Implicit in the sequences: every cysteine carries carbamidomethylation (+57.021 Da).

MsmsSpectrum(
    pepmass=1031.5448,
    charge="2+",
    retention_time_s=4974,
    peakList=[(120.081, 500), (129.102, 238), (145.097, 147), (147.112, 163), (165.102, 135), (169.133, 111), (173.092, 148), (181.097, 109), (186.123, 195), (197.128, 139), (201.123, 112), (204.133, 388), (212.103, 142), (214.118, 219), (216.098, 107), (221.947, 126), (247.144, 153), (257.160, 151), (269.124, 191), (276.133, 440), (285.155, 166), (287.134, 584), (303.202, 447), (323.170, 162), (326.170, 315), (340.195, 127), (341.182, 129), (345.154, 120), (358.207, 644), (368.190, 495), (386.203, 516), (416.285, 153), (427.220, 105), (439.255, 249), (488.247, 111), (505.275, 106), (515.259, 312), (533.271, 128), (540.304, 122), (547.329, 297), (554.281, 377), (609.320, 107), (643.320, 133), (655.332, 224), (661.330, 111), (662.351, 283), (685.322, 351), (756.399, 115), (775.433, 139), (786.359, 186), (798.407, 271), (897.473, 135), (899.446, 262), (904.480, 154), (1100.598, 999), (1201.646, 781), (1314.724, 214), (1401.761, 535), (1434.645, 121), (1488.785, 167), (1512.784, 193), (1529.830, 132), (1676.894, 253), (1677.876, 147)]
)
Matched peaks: 147.112 -> y1 +K, 204.133 -> y2 +G, 303.202 -> y3 +V, 416.285 -> y4 +I, 547.329 -> y5 +M, 662.351 -> y6 +D, 775.433 -> y7 +I, 904.480 -> y8 +E, 1100.598 -> y10 +PV, 1201.646 -> y11 +T, 1314.724 -> y12 +I, 1401.761 -> y13 +S, 1529.830 -> y14 +Q, 1676.894 -> y15 +F, 173.092 -> b2 +TA, 287.134 -> b4 +GG, 386.203 -> b5 +V, 533.271 -> b6 +F, 661.330 -> b7 +Q, 129.102 -> y1-H2O, 186.123 -> y2-H2O, 1512.784 -> y14-NH3, 212.103 -> b3-H2O, 269.124 -> b4-H2O, 368.190 -> b5-H2O, 515.259 -> b6-H2O, 643.320 -> b7-H2O, 145.097 -> a2, 358.207 -> a5, 505.275 -> a6, 169.133 -> internal PV-CO, 197.128 -> internal PV, 201.123 -> internal SI, 214.118 -> internal GGV, 216.098 -> internal QS, 247.144 -> internal VF, 276.133 -> internal FQ, 285.155 -> internal AGGV, 326.170 -> internal PVE, 427.220 -> internal TPVE, 439.255 -> internal PVEI, 554.281 -> internal PVEID, 685.322 -> internal PVEIDM, 120.081 -> imm F
Proposed peptides:
1. TAGGVFQSITPVEIDMIVGK, probability 99%
Bond coverage: 16 of 19 | Precursor neutral mass: 2061.075 Da | Peptide ends: one end was not made by the enzyme | Order not fixed by the main ion series: T1-A2, P11-V12

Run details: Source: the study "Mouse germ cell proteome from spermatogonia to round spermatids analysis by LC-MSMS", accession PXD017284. Sampled organism(s): Mus musculus. Sample details: material: male germ cells; fraction: fraction 5. The protease used was trypsin. Mass spectrometer: Q Exactive HF. Fragmentation method: HCD.